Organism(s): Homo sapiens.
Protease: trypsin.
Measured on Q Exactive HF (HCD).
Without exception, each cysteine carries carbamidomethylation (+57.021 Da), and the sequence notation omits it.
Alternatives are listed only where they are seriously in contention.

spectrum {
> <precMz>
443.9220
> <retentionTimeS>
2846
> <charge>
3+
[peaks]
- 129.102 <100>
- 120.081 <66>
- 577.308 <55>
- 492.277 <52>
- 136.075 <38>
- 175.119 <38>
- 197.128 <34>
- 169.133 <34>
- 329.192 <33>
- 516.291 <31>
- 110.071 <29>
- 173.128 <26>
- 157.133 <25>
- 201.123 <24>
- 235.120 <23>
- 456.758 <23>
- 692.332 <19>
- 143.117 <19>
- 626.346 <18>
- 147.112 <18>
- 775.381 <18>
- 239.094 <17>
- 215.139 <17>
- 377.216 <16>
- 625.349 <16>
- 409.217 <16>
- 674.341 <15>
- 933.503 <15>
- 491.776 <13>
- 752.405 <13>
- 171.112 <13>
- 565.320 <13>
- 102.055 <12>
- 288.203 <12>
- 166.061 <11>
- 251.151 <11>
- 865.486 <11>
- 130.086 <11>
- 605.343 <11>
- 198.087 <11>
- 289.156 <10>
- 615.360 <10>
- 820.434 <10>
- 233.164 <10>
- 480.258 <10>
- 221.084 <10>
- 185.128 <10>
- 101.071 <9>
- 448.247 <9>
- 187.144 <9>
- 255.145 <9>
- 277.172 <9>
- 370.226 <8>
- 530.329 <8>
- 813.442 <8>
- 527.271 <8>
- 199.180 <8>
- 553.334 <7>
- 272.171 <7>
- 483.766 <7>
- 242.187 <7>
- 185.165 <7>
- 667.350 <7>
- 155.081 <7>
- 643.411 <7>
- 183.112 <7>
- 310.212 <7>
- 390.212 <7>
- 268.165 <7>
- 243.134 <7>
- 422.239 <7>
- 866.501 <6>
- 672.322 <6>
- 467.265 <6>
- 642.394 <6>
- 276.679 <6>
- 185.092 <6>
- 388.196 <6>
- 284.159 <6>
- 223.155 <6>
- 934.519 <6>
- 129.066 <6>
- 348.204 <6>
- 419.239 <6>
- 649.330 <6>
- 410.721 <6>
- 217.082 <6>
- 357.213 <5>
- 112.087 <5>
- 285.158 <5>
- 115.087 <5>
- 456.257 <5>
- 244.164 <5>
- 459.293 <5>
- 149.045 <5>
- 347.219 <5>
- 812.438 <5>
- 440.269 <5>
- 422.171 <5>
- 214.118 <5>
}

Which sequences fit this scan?
ISPVLKDPASFR, 99%

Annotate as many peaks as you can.
120.081 [immonium F]; 577.308 [y5]; 175.119 [y1]; 173.128 [a2]; 201.123 [b2]; 692.332 [y6]; 377.216 [y10³⁺]; 409.217 [y3]; 933.503 [y8]; 565.320 [y10²⁺]; 289.156 [y5²⁺]; 820.434 [y7]; 480.258 [y4]; 553.334 [internal PVLKD]; 183.112 [b2-H2O]; 310.212 [internal PVL]; 467.265 [y8²⁺]; 284.159 [internal SPV]; 410.721 [y7²⁺]; 357.213 [internal LKD]; 112.087 [immonium R-NH3]